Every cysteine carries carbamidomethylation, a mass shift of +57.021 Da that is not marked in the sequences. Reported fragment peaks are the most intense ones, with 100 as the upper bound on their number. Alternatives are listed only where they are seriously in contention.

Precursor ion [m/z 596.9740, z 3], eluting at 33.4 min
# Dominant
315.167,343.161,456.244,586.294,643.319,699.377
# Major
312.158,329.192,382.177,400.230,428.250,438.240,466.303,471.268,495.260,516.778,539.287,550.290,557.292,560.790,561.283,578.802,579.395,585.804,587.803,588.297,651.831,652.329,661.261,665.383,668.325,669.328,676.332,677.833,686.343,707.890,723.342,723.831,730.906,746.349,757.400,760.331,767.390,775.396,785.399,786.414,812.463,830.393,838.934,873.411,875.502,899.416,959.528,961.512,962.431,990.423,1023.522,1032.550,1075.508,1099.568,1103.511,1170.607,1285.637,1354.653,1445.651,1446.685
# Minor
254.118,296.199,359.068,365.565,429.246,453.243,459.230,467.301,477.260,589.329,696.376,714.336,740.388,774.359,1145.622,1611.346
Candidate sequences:
1) AGDVITEVGKEADCIVL: high, 99%
Mods: only the fixed ones
Formula: C76H129N19O28S
Calculated monoisotopic mass: 1787.8975 Da
Share of listed intensity explained: 30%
Protein match: Cyclic nucleotide-binding domain protein (MXAN_6248, Q1CYZ6)
Protein positions: 118-134
Neutral mass: 1787.900 Da
Order taken from the database: A1-V4, G9-E11, I15-L17
Matched peaks: a4 at 315.17, b4 at 343.16, a5 at 428.25, b5-18 at 438.24, b5 at 456.24, b6-18 at 539.29, b11^2 at 550.29, b6 at 557.29, b12^2 at 585.80, b13^2 at 643.32, b7-18 at 668.33, b7 at 686.34, b14-18^2 at 714.34, b14^2 at 723.34, b8-18 at 767.39, b8 at 785.40, b11 at 1099.57, b12 at 1170.61, b13 at 1285.64, b14 at 1445.65

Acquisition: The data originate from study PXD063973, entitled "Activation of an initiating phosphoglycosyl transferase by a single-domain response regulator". Sample species: Myxococcus xanthus DK 1622. Cells grown exponentially in 1% CTT broth; whole-cell SLS lysis, trypsin digest and DIA, or biotin labelling, streptavidin pull-down and on-bead digest with DDA; nanoLC C18, Orbitrap Exploris 480, HCD. Conditions of this sample: strain: DK1622 background; material: cells. Proteolysis was carried out with trypsin. Spectra from Orbitrap Exploris 480, fragmentation method HCD.